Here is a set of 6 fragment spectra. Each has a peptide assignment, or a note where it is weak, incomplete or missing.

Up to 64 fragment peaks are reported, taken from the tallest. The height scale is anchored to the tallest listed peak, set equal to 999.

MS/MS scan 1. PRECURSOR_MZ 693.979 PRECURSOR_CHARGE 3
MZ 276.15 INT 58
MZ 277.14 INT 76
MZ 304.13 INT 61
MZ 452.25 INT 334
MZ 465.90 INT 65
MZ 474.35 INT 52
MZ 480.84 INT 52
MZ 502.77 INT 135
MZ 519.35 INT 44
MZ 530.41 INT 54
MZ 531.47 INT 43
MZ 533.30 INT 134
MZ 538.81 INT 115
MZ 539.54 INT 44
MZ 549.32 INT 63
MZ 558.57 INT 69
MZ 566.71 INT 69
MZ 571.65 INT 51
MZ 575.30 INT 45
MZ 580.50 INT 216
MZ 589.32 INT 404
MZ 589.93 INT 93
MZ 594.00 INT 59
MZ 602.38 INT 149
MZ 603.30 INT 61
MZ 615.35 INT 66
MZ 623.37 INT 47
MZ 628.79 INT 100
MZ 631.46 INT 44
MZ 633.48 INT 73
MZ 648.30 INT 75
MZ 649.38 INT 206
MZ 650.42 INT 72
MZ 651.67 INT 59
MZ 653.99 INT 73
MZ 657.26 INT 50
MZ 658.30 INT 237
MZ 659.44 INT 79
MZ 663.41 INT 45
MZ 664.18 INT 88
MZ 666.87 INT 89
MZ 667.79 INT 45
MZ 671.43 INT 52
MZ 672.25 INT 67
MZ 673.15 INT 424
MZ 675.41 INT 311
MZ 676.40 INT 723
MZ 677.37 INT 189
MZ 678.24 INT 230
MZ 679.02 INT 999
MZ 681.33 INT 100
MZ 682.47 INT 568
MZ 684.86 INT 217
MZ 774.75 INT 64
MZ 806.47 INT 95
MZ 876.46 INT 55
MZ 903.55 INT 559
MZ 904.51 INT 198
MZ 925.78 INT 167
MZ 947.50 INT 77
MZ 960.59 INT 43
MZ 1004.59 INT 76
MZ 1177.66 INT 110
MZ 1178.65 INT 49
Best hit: (+57.02)-C(+57.02)QEKC(+57.02)LAETPLC(+57.02)GATER
Reliability: possible, 40%
Runners-up: C(+57.02)QE(+57.02)KC(+57.02)LAETPLC(+57.02)GATER (unlikely, 20%); C(+57.02)QEK(+57.02)C(+57.02)LAETPLC(+57.02)GATER (unlikely, 15%)
Labelled peaks for the leading candidate: 304.13: y2; 452.25: y8 2+; 474.35: b7 2+; 502.77: y9 2+; 533.30: y5; 538.81: b8 2+; 580.50: b9-H2O 2+; 589.32: b9 2+; 628.79: b10-H2O 2+; 675.41: y6-H2O; 676.40: y6-NH3; 677.37: y6-NH3 iso1; 806.47: y7; 876.46: b6; 903.55: y8; 904.51: y8 iso1; 947.50: b7; 1004.59: y9; 1177.66: b9; 1178.65: b9 iso1

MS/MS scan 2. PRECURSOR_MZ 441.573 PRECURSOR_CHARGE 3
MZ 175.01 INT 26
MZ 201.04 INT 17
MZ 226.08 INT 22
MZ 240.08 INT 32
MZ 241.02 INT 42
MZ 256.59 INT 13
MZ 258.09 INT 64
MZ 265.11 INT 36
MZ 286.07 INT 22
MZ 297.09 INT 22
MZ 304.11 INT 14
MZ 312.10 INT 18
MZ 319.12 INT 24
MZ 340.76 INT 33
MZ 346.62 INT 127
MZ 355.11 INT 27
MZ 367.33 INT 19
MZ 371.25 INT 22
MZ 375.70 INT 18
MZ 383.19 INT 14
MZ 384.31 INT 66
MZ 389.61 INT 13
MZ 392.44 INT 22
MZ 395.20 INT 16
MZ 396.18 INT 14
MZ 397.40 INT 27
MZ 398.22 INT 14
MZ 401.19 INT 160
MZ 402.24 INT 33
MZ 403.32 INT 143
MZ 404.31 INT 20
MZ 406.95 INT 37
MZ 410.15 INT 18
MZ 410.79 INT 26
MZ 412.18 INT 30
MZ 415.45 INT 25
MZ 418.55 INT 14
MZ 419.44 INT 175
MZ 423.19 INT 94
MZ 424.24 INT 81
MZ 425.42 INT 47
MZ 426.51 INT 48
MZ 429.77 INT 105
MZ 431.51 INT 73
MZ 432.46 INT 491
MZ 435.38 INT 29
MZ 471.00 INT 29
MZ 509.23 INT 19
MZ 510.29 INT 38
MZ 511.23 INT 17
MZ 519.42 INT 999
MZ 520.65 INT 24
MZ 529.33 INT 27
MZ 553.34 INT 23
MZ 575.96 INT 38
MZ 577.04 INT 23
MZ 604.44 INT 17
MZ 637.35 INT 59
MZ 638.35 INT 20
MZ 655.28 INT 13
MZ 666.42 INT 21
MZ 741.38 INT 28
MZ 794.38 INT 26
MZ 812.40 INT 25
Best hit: N(+0.98)GLPKAPDKPER
Reliability: confident, 98%
Theoretical neutral mass: 1321.6990 Da
Backbone bonds with an ion: 9 of 11
Source protein: Dedicator of cytokinesis protein 4 (Dock4, P59764)
Stretches of unproven order: P7-D8, P10-E11
Labelled peaks: 175.01: y1; 258.09: a3; 346.62: y9 3+; 371.25: y6 2+; 401.19: y3; 402.24: y3 iso1; 403.32: y11 3+; 406.95: y7 2+; 471.00: y8 2+; 519.42: y9 2+; 529.33: y4; 575.96: y10 2+; 741.38: y6; 794.38: b8; 812.40: y7

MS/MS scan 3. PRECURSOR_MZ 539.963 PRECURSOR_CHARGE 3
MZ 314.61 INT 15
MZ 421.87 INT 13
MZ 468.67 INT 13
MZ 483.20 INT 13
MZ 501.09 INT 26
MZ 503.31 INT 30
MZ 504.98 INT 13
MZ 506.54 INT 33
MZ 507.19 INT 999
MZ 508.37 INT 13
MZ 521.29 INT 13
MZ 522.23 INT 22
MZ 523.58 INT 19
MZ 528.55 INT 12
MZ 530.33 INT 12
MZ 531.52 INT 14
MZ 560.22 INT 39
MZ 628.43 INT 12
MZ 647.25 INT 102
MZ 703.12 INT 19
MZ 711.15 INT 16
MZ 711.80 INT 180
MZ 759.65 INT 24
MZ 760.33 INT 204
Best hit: VPEC(+71.04)LYTLPSLRR
Reliability: possible, 40%
Labelled peaks: 503.31: y8 2+; 507.19: y12 3+; 560.22: y9 2+; 647.25: y10 2+; 711.80: y11 2+; 760.33: y12 2+

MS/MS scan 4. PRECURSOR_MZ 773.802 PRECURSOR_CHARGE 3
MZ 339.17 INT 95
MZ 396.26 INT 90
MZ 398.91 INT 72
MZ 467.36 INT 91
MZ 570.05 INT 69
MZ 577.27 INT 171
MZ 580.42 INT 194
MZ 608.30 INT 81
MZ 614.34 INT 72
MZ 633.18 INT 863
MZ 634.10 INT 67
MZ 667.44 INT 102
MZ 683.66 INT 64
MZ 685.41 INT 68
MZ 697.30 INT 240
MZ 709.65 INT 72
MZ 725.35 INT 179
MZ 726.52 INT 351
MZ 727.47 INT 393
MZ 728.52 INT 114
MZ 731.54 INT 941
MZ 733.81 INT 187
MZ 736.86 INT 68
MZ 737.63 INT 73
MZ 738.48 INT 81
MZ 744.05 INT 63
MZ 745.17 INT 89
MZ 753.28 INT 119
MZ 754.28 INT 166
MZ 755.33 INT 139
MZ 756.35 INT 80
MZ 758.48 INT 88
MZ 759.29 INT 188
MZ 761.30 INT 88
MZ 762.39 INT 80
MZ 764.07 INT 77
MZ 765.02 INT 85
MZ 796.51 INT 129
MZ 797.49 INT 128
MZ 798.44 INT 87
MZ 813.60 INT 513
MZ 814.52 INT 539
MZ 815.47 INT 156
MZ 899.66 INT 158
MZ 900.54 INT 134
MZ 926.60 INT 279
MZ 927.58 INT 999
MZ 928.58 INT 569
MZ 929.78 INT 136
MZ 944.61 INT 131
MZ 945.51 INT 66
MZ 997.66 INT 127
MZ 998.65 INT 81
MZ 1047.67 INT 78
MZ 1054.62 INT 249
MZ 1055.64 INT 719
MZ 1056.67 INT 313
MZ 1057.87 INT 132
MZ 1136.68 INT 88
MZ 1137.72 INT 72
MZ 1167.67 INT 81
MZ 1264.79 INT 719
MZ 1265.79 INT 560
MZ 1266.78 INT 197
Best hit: (+57.02)-RTPTTLSIKPLGAISPVLNRK
Reliability: likely, 65%
Labelled peaks: 577.27: b10 2+; 614.34: b5; 633.18: y12 2+; 725.35: b20 3+; 726.52: y6; 727.47: b6; 728.52: b6 iso1; 745.17: b14-H2O 2+ or y14-NH3 2+; 754.28: b14 2+; 796.51: b7-H2O or y7-NH3; 813.60: y7; 814.52: b7; 815.47: b7 iso1; 926.60: y8; 927.58: b8; 928.58: b8 iso1; 997.66: y9; 998.65: y9 iso1; 1054.62: y10; 1055.64: b9; 1056.67: b9 iso1; 1167.67: y11; 1264.79: y12

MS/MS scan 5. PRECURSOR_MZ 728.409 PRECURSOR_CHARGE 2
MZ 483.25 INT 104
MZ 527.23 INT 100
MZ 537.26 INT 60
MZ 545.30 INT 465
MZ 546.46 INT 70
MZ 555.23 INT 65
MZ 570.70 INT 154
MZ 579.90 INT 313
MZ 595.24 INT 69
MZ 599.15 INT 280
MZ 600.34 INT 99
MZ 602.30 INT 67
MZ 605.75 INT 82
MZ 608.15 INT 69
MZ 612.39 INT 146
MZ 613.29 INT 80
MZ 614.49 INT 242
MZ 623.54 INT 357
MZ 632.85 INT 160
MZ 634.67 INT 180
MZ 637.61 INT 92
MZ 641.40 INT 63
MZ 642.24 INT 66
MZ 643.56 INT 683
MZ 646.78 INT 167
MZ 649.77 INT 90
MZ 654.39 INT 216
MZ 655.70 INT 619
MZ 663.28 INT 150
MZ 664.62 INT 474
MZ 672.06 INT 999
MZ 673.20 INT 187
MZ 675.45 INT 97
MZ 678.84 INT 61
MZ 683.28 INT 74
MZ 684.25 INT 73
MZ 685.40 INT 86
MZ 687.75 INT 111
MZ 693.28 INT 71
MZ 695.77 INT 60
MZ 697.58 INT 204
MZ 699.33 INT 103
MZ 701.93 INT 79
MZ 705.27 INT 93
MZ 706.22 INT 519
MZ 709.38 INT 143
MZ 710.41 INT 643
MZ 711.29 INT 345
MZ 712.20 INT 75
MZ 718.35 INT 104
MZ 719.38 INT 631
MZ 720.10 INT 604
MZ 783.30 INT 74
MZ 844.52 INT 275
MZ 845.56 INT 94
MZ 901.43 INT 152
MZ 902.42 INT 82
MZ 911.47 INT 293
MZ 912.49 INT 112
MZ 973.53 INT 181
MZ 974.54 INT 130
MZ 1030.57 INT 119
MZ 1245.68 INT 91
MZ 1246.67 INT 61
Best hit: no reliable match

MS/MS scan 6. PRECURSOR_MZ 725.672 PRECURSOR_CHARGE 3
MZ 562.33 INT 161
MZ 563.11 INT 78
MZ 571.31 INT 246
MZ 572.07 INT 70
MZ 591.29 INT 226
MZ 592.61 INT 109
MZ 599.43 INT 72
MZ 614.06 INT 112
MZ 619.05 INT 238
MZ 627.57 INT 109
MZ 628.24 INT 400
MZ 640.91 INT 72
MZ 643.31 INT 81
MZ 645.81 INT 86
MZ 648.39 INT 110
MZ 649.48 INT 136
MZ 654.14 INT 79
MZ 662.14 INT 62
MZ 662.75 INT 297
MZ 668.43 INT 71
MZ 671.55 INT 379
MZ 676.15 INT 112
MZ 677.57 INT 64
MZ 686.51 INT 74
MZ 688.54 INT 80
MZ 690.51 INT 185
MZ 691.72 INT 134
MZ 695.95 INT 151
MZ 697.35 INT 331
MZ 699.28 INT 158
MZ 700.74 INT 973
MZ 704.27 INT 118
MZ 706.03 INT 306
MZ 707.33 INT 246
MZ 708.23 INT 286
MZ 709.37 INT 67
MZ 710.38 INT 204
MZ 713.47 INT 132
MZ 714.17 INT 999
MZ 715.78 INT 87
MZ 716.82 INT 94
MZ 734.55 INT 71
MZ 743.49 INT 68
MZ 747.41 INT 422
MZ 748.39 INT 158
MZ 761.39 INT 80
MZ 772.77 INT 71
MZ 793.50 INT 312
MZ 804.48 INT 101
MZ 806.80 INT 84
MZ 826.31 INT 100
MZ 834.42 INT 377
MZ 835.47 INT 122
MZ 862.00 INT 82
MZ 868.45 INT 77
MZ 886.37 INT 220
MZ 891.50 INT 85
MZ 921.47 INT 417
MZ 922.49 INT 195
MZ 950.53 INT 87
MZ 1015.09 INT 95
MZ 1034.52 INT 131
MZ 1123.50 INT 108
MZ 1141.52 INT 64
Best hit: ETNVH(+57.02)C(+57.02)TLELSSGVWEEK
Reliability: unlikely, 30%
Runners-up: ETNVHC(+57.02)TLE(+57.02)LSSGVWEEK (unlikely, 15%); (+57.02)-ETNVHC(+57.02)TLELSSGVWEEK (unlikely, 15%); E(+57.02)TNVHC(+57.02)TLELSSGVWEEK (unlikely, 5%)
Labelled peaks for the leading candidate: 562.33: b9-H2O 2+; 571.31: b9 2+; 591.29: y4; 628.24: b10 2+; 671.55: b11 2+; 690.51: y5; 706.03: b12-H2O 2+; 734.55: b13-H2O 2+; 743.49: b13 2+; 747.41: y6; 748.39: y6 iso1; 834.42: y7; 835.47: y7 iso1; 921.47: y8; 922.49: y8 iso1; 950.53: b16 2+; 1034.52: y9; 1123.50: b9-H2O; 1141.52: b9

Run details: The specimen is from Mus musculus. The study identifies proteins that associate with PDZD8 in mouse neuroblastoma Neuro2A cells. FLAG-PDZD8 complexes were immunopurified from cells stably expressing FLAG-PDZD8 or a control vector, and peptides found in the control were subtracted to define PDZD8 interactors. Enzymatic digestion was performed using trypsin. Analysis was carried out on LTQ Orbitrap. Fragment masses are of low resolution, good to about 0.5 m/z.